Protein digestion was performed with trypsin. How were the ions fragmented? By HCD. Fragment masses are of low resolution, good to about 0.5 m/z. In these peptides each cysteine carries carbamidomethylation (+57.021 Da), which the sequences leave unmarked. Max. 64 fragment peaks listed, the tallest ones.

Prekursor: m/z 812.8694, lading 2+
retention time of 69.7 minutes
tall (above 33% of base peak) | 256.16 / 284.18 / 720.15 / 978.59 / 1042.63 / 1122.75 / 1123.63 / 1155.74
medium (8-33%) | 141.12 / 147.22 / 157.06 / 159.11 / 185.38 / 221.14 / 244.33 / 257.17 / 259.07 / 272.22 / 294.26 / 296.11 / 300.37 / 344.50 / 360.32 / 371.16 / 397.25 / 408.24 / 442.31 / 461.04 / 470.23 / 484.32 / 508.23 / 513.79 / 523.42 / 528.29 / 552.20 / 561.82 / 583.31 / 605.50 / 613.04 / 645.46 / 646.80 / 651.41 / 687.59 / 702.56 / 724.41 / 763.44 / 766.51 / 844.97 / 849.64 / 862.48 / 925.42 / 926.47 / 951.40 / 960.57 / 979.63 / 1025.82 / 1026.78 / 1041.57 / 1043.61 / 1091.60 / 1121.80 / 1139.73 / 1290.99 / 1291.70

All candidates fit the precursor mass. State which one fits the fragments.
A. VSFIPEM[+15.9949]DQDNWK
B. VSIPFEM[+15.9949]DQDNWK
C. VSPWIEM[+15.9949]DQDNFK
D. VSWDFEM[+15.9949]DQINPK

Answer: C (VSPWIEM[+15.9949]DQDNFK).

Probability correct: 99%
Identified fragments: 147.22 = y1 +K | 294.26 = y2 +F | 408.24 = y3 +N | 523.42 = y4 +D | 651.41 = y5 +Q | 766.51 = y6 +D | 1042.63 = y8 +EM[+15.9949] | 1155.74 = y9 +I | 720.15 = y11++ +PW | 763.44 = y12++ +S | 284.18 = b3 +VSP | 470.23 = b4 +W | 583.31 = b5 +I | 256.16 = a3 | 442.31 = a4 | 1043.61 = y8 iso1